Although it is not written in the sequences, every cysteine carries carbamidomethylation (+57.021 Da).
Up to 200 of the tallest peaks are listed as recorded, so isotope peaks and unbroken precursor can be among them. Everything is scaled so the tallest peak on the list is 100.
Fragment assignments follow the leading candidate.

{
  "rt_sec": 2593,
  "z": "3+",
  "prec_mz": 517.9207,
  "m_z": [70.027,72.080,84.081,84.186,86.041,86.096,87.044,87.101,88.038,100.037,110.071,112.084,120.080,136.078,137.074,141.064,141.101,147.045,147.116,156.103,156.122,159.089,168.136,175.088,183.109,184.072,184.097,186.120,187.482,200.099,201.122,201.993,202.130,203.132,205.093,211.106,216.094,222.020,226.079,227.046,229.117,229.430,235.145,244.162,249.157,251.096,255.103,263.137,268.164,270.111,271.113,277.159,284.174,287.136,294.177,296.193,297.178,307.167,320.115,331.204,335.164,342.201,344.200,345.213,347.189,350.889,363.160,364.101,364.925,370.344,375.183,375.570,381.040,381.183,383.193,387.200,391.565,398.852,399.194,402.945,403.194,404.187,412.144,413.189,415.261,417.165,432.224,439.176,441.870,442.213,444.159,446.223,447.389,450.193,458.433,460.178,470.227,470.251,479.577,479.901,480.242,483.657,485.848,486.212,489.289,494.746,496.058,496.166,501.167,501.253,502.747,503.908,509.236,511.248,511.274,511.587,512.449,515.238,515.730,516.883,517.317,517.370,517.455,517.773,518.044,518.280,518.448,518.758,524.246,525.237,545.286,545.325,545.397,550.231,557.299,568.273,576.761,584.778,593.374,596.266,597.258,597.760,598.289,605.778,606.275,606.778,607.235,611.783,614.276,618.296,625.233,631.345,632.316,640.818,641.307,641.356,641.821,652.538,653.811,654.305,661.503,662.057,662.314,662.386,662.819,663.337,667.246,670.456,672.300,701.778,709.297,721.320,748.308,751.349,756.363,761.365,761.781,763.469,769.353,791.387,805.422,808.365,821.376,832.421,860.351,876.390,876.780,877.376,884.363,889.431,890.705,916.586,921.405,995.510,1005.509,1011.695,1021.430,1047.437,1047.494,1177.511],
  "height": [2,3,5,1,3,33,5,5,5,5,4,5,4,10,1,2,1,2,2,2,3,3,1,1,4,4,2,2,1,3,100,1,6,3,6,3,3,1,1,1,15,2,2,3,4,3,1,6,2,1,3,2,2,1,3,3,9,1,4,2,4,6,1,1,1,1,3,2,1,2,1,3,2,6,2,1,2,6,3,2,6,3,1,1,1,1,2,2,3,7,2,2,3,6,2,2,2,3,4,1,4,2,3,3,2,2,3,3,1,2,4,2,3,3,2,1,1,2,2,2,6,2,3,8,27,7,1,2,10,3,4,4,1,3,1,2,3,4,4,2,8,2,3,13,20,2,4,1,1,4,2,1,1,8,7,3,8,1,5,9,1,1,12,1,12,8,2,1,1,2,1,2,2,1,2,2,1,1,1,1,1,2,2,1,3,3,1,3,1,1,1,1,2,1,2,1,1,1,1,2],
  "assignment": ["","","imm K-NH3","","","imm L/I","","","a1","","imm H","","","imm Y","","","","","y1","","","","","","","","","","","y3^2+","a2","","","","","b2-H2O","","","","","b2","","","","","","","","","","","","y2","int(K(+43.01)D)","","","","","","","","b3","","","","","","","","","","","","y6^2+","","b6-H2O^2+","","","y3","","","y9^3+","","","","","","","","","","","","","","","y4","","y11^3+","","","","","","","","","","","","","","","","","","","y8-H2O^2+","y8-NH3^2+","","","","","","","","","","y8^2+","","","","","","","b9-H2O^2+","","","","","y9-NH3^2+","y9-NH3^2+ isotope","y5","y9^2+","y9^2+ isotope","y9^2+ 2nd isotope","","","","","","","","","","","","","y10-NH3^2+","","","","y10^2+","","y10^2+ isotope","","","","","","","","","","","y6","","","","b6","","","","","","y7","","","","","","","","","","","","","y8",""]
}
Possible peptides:
* DLLYK(+43.01)DYQADHK, probability 90%
Modified residues: carbamylation on K5 | Molecular formula: C69H102N18O23 | Monoisotopic mass: 1550.7365 Da | Intensity explained: 40% | Backbone bonds with an ion: 11 of 11 | Measured neutral mass: 1550.740 Da

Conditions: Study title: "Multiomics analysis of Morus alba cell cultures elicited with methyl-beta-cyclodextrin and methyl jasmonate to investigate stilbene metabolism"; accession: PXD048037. The sample under study is from Morus alba. Sample details: material: suspension culture cells; extract: total protein, phenol extraction, tryptic digest. Proteins were cut into peptides with trypsin. Fragmentation was carried out by CID, with 6550 iFunnel Q-TOF LC/MS as the instrument.